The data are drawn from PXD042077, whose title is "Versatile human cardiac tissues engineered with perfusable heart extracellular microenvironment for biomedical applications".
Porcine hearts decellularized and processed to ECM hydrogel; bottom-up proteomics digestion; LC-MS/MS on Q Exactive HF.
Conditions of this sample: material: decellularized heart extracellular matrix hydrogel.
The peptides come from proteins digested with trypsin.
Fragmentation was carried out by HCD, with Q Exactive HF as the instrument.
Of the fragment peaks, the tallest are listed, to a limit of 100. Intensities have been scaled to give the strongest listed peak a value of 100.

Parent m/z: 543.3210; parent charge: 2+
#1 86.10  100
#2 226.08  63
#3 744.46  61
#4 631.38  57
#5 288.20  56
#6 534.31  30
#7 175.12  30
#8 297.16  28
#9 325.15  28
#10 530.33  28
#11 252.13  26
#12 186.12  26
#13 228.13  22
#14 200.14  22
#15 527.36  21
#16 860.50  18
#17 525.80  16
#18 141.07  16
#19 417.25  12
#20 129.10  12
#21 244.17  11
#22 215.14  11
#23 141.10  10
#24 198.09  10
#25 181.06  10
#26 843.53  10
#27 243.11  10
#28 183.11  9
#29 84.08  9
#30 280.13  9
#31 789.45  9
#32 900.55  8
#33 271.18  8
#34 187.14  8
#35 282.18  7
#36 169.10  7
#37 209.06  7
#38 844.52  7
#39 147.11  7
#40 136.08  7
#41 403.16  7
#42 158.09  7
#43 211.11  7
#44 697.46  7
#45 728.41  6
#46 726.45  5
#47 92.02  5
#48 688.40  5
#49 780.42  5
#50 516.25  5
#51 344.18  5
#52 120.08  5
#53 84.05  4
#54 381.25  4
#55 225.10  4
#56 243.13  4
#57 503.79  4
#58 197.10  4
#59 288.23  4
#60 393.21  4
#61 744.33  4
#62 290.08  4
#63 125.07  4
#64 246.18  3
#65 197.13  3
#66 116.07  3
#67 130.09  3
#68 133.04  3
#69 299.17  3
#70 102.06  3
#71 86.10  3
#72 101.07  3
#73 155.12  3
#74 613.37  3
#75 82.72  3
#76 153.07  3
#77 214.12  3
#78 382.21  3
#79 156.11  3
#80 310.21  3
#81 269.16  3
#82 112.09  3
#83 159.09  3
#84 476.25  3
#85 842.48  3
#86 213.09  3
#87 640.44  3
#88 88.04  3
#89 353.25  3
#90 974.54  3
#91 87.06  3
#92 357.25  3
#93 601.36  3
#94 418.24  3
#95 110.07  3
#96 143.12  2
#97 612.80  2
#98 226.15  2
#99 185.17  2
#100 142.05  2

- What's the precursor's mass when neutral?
  That works out to 1084.627 Da: (m/z − 1.00728) × 2.

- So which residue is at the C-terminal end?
  Arginine, written R.

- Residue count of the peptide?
  Its length is 9 residues.

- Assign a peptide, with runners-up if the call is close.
  1. [Carbamidomethyl]-QGVLTLEIR (prob. 0.85)

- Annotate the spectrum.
  immonium E-H2O (84.05), immonium L/I (86.10), immonium Q (101.07), immonium E (102.06), immonium R-NH3 (112.09), a1 (158.09), y1 (175.12), internal LT-CO (187.14), internal LT-H2O (197.13), internal LT (215.14), b2-H2O (225.10), b2-NH3 (226.08), b2 (243.11), internal LE (243.13), y2-NH3 (271.18), y2 (288.20), b3-NH3 (325.15), internal TLE (344.18), y3 (417.25), y4 (530.33), precursor-H2O++ (534.31), y5-H2O (613.37), y5 (631.38), y6-H2O (726.45), y6 (744.46), b7-H2O (780.42), y7 (843.53), y8 (900.55)

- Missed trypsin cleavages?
  No missed cleavages.

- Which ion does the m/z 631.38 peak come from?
  m/z 631.38 represents y5, namely the last 5 residues (TLEIR), charge 1+.

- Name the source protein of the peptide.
  Myosin-binding protein C, cardiac-type (A0A8D1JYK6), residues 1418 to 1426; the same sequence is also encoded elsewhere (other genes: 25).